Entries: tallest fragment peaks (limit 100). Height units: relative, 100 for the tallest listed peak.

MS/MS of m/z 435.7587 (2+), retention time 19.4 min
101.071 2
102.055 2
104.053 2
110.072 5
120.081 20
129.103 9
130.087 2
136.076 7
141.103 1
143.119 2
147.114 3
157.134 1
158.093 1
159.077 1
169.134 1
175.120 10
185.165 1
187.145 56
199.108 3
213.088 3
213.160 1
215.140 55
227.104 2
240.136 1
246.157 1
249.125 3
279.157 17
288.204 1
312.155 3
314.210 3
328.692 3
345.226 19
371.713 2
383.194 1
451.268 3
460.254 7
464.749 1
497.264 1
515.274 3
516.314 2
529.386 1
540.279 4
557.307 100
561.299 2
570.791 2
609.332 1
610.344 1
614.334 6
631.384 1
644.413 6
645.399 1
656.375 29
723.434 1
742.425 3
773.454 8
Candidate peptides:
1) TLVPDVAR - secure, 99%
Modifications: none
Precursor error: +6.6 ppm
Share of listed intensity explained: 73%
Organism: Nitratidesulfovibrio vulgaris
Residues the ladder does not order: T1-L2
Annotated peaks:
158.093: y1-NH3
175.120: y1
185.165: LV-CO internal
187.145: a2
213.088: PD internal
213.160: LV internal
215.140: b2
246.157: y2
279.157: y5++
312.155: VPD internal
314.210: b3
328.692: y6++
345.226: y3
383.194: PDVA internal
460.254: y4
540.279: y5-NH3
557.307: y5
656.375: y6

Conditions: Species listed for the study: Nitratidesulfovibrio vulgaris str. Hildenborough and Methanococcus maripaludis S2. The sample: material: whole cells; medium: CCMA medium, anaerobic, 37 °C; time: stationary phase. Digested with trypsin. Run on Orbitrap Exploris 480, fragmented with HCD.